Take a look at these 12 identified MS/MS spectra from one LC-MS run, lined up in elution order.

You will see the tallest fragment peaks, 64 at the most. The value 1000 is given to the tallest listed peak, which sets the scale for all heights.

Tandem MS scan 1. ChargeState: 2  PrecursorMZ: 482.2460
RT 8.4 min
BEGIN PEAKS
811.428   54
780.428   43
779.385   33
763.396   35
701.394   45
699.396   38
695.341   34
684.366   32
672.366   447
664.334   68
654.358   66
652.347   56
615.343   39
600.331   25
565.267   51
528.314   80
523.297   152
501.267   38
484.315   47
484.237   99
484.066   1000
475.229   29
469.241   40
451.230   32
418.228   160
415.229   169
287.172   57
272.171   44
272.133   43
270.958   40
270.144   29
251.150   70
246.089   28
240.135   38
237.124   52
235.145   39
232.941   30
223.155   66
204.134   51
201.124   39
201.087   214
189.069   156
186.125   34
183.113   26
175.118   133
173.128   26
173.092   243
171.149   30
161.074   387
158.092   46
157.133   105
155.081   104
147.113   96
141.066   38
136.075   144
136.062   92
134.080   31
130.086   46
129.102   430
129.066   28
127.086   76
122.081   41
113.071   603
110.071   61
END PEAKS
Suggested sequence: AEVVM(ox)PSSK - 90%
Calculated monoisotopic mass: 962.4743 Da
Bond coverage: 5 of 8
Observed mass: 962.477 Da
Explained peaks: 129.10 y1-H2O, 130.09 y1-NH3, 147.11 y1, 173.09 a2, 201.09 b2, 418.23 y4, 501.27 y5-CH4SO, 565.27 y5, 600.33 y6-CH4SO, 664.33 y6, 763.40 y7

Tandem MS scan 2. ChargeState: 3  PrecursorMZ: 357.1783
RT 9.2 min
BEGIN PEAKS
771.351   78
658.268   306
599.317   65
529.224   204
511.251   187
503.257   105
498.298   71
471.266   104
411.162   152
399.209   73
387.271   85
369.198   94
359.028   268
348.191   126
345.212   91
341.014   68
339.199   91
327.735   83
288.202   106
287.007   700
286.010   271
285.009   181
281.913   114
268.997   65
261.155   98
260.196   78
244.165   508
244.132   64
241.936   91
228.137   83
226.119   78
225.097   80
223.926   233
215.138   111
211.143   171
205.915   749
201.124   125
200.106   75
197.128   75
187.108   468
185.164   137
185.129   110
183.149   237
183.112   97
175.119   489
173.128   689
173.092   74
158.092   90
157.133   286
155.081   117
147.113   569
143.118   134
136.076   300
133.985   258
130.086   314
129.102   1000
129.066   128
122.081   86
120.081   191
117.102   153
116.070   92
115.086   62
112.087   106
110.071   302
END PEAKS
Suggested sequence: VQALEC(cam)GHR - 90%
Calculated monoisotopic mass: 1068.5135 Da
Bond coverage: 6 of 8
Observed mass: 1068.513 Da
Explained peaks: 110.07 imm H, 112.09 imm R-NH3, 158.09 y1-NH3, 175.12 y1, 228.14 b2, 369.20 y3, 529.22 y4, 658.27 y5, 771.35 y6

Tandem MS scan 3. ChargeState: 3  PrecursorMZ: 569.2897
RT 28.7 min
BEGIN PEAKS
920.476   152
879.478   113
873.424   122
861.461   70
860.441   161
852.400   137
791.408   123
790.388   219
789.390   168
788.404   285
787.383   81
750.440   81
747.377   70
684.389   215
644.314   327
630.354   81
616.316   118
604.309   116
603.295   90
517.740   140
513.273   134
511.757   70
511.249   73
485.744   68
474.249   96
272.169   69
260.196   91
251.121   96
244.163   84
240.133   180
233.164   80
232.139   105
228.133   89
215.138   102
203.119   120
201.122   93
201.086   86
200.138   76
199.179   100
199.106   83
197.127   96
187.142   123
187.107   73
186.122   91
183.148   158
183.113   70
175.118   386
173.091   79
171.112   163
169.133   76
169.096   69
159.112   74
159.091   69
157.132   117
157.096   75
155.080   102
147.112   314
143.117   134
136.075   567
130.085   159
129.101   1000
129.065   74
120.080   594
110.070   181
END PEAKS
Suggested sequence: IRENMPIGC(cam)M(ox)VTLR - 90%
Calculated monoisotopic mass: 1704.8474 Da
Bond coverage: 4 of 13
Observed mass: 1704.847 Da
Explained peaks: 175.12 y1, 186.12 y3-H2O²⁺, 474.25 y8-H2O²⁺, 513.27 b4, 644.31 b5, 788.40 y7-CH4SO, 852.40 y7

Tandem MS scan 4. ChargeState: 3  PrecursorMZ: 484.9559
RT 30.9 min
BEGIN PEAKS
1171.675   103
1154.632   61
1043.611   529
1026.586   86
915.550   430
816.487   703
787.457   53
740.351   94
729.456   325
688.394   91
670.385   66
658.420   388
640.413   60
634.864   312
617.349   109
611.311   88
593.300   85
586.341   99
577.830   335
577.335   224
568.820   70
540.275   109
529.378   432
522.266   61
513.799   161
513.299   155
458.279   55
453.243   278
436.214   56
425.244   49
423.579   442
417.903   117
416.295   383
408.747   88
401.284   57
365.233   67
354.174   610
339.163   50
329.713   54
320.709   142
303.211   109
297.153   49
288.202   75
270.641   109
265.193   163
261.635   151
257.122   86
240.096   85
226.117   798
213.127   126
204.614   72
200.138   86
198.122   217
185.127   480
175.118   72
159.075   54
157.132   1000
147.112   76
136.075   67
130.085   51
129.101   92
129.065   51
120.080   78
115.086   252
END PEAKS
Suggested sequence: LAPQQVSAEILRK - 99%
Calculated monoisotopic mass: 1451.8460 Da
Bond coverage: 12 of 12
Observed mass: 1451.846 Da
Explained peaks: 129.10 y1-H2O, 130.09 y1-NH3, 147.11 y1, 157.13 a2, 159.08 internal-SA, 185.13 b2, 198.12 internal-PQ-CO, 200.14 y3-NH3²⁺, 226.12 internal-PQ, 257.12 internal-QQ, 265.19 y4²⁺, 297.15 internal-APQ, 303.21 y2, 320.71 y5-H2O²⁺, 329.71 y5²⁺, 354.17 internal-PQQ, 365.23 y6²⁺, 408.75 y7²⁺, 416.30 y3, 423.58 y11³⁺, 453.24 internal-PQQV, 458.28 y8²⁺, 513.30 y9-H2O²⁺, 513.80 y9-NH3²⁺, 529.38 y4, 540.28 internal-PQQVS, 577.34 y10-H2O²⁺, 577.83 y10-NH3²⁺, 586.34 y10²⁺, 611.31 internal-PQQVSA, 634.86 y11²⁺, 640.41 y5-H2O, 658.42 y5, 670.39 y12²⁺, 729.46 y6, 816.49 y7, 915.55 y8, 1026.59 y9-NH3, 1043.61 y9, 1154.63 y10-NH3, 1171.68 y10

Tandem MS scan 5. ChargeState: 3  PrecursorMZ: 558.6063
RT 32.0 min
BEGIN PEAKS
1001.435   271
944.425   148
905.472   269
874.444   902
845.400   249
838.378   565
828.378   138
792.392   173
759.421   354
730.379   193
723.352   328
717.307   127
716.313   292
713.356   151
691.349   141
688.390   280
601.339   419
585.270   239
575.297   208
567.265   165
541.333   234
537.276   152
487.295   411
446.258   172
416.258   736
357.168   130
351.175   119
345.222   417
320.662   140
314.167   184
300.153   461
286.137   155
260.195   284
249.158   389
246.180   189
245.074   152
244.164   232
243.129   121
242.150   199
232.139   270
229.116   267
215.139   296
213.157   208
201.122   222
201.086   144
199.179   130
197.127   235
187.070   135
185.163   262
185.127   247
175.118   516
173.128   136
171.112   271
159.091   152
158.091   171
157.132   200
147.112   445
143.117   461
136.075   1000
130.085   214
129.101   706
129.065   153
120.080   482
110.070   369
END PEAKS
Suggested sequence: VNHSFMLDENAALGR - 99%
Calculated monoisotopic mass: 1672.7991 Da
Bond coverage: 11 of 14
Observed mass: 1672.797 Da
Explained peaks: 110.07 imm H, 120.08 imm F, 158.09 y1-NH3, 175.12 y1, 232.14 y2, 242.15 internal-ALG, 345.22 y3, 351.18 b3, 416.26 y4, 487.30 y5, 567.27 b5-H2O, 585.27 b5, 601.34 y6, 713.36 y7-NH3, 716.31 b6, 730.38 y7, 828.38 y8-NH3, 845.40 y8, 944.43 b8

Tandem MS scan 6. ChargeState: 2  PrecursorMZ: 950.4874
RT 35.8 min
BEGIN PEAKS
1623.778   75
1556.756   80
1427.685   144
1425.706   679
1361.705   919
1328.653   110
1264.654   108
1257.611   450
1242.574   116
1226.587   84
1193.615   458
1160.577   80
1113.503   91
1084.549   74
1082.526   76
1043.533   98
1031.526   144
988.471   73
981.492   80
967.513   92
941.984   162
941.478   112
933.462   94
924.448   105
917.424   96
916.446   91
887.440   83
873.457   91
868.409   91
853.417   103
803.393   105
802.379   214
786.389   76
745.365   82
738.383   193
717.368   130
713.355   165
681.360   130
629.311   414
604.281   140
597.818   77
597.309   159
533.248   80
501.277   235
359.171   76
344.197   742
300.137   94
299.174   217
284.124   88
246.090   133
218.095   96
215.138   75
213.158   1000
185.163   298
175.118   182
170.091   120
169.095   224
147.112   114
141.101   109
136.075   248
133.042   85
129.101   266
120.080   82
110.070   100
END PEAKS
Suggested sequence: VIMMPAPEGTGVIAGGPM(ox)R - 90%
Calculated monoisotopic mass: 1898.9416 Da
Bond coverage: 12 of 18
Observed mass: 1898.960 Da
Explained peaks: 141.10 internal-PA-CO, 169.10 internal-PA, 175.12 y1, 185.16 a2, 213.16 b2, 284.12 internal-PEG, 300.14 internal-MPA, 344.20 b3, 533.25 y5, 597.31 y13-CH4SO²⁺, 604.28 y6, 629.31 y13²⁺, 681.36 y15-CH4SO²⁺, 713.36 y15²⁺, 717.37 y7, 873.46 y9, 941.48 precursor-H2O²⁺, 941.98 precursor-H2O²⁺+i, 1031.53 y11, 1160.58 y12, 1193.62 y13-CH4SO, 1257.61 y13, 1264.65 y14-CH4SO, 1328.65 y14, 1361.71 y15-CH4SO, 1425.71 y15, 1556.76 y16, 1623.78 y17-CH4SO

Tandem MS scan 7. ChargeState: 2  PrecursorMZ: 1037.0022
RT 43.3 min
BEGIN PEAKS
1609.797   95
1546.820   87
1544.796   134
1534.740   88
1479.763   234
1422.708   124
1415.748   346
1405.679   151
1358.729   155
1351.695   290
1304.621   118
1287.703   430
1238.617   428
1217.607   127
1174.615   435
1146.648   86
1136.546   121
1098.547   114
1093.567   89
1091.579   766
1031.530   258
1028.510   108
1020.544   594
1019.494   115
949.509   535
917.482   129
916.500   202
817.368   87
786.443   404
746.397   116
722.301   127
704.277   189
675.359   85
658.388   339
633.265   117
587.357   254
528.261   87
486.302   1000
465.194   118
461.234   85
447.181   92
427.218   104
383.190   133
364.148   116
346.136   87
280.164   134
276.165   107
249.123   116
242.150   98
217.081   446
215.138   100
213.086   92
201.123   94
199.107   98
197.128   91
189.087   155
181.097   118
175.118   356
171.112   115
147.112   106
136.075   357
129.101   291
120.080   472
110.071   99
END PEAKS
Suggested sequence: SEFTEGALM(ox)AAYQATPLTR - 99%
Calculated monoisotopic mass: 2071.9885 Da
Bond coverage: 15 of 18
Observed mass: 2071.990 Da
Explained peaks: 120.08 imm F, 136.08 imm Y, 171.11 internal-TP-CO, 175.12 y1, 181.10 internal-TP-H2O, 189.09 a2, 197.13 internal-LT-H2O, 199.11 internal-TP, 215.14 internal-LT, 217.08 b2, 242.15 internal-GAL, 249.12 internal-FT, 276.17 y2, 346.14 b3-H2O, 364.15 b3, 447.18 b4-H2O, 465.19 b4, 486.30 y4, 587.36 y5, 658.39 y6, 704.28 b7-H2O, 722.30 b7, 786.44 y7, 817.37 b8-H2O, 949.51 y8, 1020.54 y9, 1091.58 y10, 1174.62 y11-CH4SO, 1238.62 y11, 1287.70 y12-CH4SO, 1351.70 y12, 1358.73 y13-CH4SO, 1479.76 y14, 1544.80 y15-CH4SO

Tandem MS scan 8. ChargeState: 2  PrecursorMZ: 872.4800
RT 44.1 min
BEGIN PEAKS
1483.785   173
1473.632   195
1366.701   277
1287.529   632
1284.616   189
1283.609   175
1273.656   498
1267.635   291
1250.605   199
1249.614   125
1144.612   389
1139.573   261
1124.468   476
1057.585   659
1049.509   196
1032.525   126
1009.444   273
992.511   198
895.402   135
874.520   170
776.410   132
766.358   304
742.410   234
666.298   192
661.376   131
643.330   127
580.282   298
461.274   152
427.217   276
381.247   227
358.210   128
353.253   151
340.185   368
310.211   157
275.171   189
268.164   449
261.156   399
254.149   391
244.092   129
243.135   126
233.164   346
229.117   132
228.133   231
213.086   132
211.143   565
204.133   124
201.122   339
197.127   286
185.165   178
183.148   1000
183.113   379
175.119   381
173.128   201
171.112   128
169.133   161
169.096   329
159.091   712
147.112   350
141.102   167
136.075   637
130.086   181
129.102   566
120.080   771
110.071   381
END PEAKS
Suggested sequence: IFPIESPAIDSITVNK - 99%
Calculated monoisotopic mass: 1742.9455 Da
Bond coverage: 10 of 15
Observed mass: 1742.945 Da
Explained peaks: 120.08 imm F, 129.10 y1-H2O, 130.09 y1-NH3, 147.11 y1, 233.16 a2, 261.16 b2, 340.19 internal-PIE, 358.21 b3, 427.22 internal-PIES, 461.27 y4, 661.38 y6, 776.41 y7, 1057.59 y10, 1144.61 y11, 1273.66 y12, 1366.70 b13-H2O, 1483.79 b14
Likely interfering peptide: VTAWYDNEWGFSNR/2 at m/z 872.89, with 175.12 y1, 201.12 b2, 580.28 y5, 766.36 y6, 895.40 y7, 1009.44 y8, 1124.47 y9, 1287.53 y10

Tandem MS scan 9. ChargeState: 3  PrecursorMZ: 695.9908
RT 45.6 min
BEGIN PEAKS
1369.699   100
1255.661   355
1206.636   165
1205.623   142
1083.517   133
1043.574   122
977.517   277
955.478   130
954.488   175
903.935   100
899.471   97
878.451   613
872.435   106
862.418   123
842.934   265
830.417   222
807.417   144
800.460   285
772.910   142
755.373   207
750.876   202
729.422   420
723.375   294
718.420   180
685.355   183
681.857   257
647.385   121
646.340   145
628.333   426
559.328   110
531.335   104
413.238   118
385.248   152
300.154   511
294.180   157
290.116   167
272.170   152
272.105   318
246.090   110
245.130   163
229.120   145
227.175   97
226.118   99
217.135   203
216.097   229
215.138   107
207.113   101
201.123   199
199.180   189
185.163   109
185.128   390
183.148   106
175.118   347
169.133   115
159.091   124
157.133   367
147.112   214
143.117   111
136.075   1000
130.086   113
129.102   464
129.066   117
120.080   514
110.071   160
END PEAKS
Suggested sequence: TNM(ox)DVM(ox)AALNEAFDTVRR - 90%
Calculated monoisotopic mass: 2084.9619 Da
Bond coverage: 7 of 17
Observed mass: 2084.951 Da
Explained peaks: 120.08 imm F, 175.12 y1, 216.10 b2, 531.34 y4, 646.34 y11²⁺, 681.86 y12²⁺, 723.38 y13-CH4SO²⁺, 755.37 y13²⁺, 830.42 y15-CH4SO²⁺, 862.42 y15²⁺
Likely interfering peptide: ALDLVC(cam)AYVLPR/2 at m/z 695.38, with 185.13 b2, 272.17 y2, 300.15 b3, 413.24 b4, 647.39 y5, 718.42 y6, 878.45 y7, 977.52 y8, 1205.62 y10

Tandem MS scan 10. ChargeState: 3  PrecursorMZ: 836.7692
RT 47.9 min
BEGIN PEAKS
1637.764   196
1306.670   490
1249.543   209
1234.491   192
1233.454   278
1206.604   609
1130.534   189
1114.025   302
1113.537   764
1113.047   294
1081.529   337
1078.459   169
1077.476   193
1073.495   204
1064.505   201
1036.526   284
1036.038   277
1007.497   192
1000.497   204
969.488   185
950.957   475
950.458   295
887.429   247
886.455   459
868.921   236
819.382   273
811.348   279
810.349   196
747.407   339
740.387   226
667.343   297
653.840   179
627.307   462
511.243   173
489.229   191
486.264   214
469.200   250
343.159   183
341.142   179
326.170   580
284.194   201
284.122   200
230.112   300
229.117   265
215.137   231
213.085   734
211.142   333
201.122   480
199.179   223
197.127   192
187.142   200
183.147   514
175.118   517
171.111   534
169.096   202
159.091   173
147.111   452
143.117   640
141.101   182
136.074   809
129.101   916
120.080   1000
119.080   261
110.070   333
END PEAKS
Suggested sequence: GIIPDIYVDDTPKGNYPSFQIR - 90%
Calculated monoisotopic mass: 2507.2696 Da
Bond coverage: 10 of 21
Observed mass: 2507.286 Da
Explained peaks: 120.08 imm F, 136.07 imm Y, 143.12 a2, 171.11 b2, 175.12 y1, 284.19 b3, 326.17 internal-IPD, 489.23 internal-PDIY, 653.84 y11²⁺, 747.41 y6, 819.38 y14²⁺, 868.92 y15²⁺, 950.46 y16²⁺, 950.96 y16²⁺+i, 1007.50 y8-NH3, 1064.51 y18²⁺, 1081.53 y9, 1113.05 y19²⁺, 1306.67 y11, 1637.76 y14

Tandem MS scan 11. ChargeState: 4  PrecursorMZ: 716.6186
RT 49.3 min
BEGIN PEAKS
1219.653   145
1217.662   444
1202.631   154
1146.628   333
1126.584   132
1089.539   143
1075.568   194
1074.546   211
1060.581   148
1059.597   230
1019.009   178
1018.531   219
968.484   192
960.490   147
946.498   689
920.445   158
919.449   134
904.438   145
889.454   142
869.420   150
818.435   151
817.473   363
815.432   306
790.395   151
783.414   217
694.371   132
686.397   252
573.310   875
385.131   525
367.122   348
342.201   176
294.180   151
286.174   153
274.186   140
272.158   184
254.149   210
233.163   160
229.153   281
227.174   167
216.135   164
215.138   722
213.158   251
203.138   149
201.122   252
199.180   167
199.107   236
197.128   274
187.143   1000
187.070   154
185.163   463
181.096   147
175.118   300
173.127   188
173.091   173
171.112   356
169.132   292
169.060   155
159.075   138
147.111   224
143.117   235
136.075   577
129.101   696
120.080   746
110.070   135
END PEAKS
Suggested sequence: EGDTLPTLNYEKLDISKMELPPGFR - 90%
Calculated monoisotopic mass: 2862.4473 Da
Bond coverage: 8 of 24
Observed mass: 2862.445 Da
Explained peaks: 120.08 imm F, 136.08 imm Y, 159.08 a2, 169.06 b2-H2O, 175.12 y1, 187.07 b2, 342.20 internal-LDI, 385.13 b4-H2O, 573.31 y5, 686.40 y6, 783.41 y20³⁺, 815.43 y7, 1019.01 y17²⁺, 1075.57 y18²⁺, 1089.54 b19²⁺
Likely interfering peptide: TLASLESELVTIR/2 at m/z 716.40, with 215.14 b2, 286.17 b3, 817.47 y7, 1059.60 y9, 1146.63 y10, 1217.66 y11

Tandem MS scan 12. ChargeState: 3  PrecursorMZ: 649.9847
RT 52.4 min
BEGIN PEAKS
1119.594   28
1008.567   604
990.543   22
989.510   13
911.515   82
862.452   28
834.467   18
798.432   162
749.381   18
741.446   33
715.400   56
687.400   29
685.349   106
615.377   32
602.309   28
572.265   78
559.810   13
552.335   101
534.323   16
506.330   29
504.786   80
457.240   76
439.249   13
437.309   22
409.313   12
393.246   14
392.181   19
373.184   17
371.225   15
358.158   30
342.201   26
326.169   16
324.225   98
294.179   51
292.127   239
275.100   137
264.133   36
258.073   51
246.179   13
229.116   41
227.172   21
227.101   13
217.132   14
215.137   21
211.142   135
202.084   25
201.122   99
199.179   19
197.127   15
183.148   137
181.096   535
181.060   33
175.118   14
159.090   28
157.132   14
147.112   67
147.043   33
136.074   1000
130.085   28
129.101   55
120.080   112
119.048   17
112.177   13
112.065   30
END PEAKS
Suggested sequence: DIELEDPFENMGAQLVK - 90%
Calculated monoisotopic mass: 1946.9295 Da
Bond coverage: 5 of 16
Observed mass: 1946.932 Da
Explained peaks: 120.08 imm F, 129.10 y1-H2O, 130.09 y1-NH3, 147.11 y1, 201.12 a2, 229.12 b2, 246.18 y2, 358.16 b3, 615.38 y6
Likely interfering peptide: YQPLLLDYFK/2 at m/z 650.36, with 292.13 b2, 294.18 y2, 457.24 y3, 572.27 y4, 685.35 y5, 798.43 y6, 911.52 y7, 1008.57 y8

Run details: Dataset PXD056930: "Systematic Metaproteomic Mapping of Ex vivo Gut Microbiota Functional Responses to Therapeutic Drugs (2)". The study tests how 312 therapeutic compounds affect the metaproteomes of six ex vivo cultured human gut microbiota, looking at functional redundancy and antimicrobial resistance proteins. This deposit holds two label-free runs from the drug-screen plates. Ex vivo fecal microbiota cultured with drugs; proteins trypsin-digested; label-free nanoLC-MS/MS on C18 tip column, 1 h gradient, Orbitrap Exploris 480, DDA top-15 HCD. Conditions of this sample: organism: human gut metagenome; material: feces (ex vivo cultured gut microbiota). Cleaved with trypsin. The instrument was Orbitrap Exploris 480, and the fragmentation method was HCD.